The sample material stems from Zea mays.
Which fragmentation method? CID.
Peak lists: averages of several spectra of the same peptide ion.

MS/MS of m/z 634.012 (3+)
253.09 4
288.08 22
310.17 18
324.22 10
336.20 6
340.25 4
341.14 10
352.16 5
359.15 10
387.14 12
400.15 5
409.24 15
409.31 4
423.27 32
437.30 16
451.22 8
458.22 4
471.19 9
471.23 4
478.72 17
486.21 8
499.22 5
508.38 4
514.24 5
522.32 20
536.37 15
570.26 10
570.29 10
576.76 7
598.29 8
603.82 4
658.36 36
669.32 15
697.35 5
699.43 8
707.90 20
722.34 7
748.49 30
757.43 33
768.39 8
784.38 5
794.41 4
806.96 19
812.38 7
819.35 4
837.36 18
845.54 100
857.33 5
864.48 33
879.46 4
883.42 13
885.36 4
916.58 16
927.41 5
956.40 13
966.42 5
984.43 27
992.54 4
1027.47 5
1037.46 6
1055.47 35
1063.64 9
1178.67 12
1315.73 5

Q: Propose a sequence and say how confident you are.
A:
1. GDDVVVHDFAPLLLVYK (near certain, 99%)

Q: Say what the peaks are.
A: 310.17 [y2], 409.24 [y3], 522.32 [y4], 748.49 [y6], 845.54 [y7], 423.27 [y7^2], 916.58 [y8], 1063.64 [y9], 1178.67 [y10], 1315.73 [y11], 658.36 [y11^2], 707.90 [y12^2], 757.43 [y13^2], 806.96 [y14^2], 864.48 [y15^2], 288.08 [b3], 387.14 [b4], 486.21 [b5], 722.34 [b7], 837.36 [b8], 984.43 [b9], 1055.47 [b10], 576.76 [b11^2], 819.35 [b8-H2O], 966.42 [b9-H2O], 1037.46 [b10-H2O], 359.15 [a4], 458.22 [a5], 1027.47 [a10], 253.09 [internal HD], 324.22 [internal PLL], 336.20 [internal VVH], 340.25 [internal LLL], 352.16 [internal VHD], 400.15 [internal HDF], 437.30 [internal PLLL], 451.22 [internal VVHD], 471.19 [internal HDFA], 499.22 [internal VHDF], 536.37 [internal PLLLV], 699.43 [internal PLLLVY]